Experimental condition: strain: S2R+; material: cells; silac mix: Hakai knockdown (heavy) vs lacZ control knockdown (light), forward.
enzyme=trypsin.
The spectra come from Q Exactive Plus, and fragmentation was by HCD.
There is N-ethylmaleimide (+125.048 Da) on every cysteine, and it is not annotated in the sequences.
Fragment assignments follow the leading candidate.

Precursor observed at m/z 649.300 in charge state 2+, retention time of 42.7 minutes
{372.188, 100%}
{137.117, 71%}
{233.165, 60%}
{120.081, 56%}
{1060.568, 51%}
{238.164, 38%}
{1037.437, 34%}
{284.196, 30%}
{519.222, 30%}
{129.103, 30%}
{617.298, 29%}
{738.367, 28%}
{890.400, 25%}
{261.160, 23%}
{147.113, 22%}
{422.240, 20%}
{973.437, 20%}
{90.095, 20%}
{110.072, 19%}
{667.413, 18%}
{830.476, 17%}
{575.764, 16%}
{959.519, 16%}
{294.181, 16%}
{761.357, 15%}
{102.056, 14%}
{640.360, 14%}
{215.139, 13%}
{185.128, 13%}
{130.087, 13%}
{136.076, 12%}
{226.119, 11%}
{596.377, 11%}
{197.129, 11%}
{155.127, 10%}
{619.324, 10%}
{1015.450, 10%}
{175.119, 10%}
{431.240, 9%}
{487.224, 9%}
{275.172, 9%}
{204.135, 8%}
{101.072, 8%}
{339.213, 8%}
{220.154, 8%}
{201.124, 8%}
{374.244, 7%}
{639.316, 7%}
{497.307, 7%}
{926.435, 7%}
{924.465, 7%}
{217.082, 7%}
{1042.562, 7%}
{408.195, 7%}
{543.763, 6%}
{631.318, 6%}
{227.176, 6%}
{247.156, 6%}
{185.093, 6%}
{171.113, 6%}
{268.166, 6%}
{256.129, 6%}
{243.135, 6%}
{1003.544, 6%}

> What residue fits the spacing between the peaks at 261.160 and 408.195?
The spacing comes out at 147.035. That corresponds to methionine (M) with oxidation, residue mass 147.035.

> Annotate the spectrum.
  233.165 a2
  120.081 immonium F
  1037.437 y8
  519.222 y8^2+
  129.103 y1-18
  617.298 p-64^2+
  890.400 y7
  261.160 b2
  147.113 y1
  973.437 y8-64
  110.072 immonium H
  575.764 y9^2+
  294.181 y2
  761.357 y6
  102.056 immonium E
  130.087 y1-17
  431.240 y3
  487.224 y8-64^2+
  408.195 b3
  543.763 y9-64^2+

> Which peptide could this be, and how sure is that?
FLM[+15.9949]ENSEHFK, near certain, 99%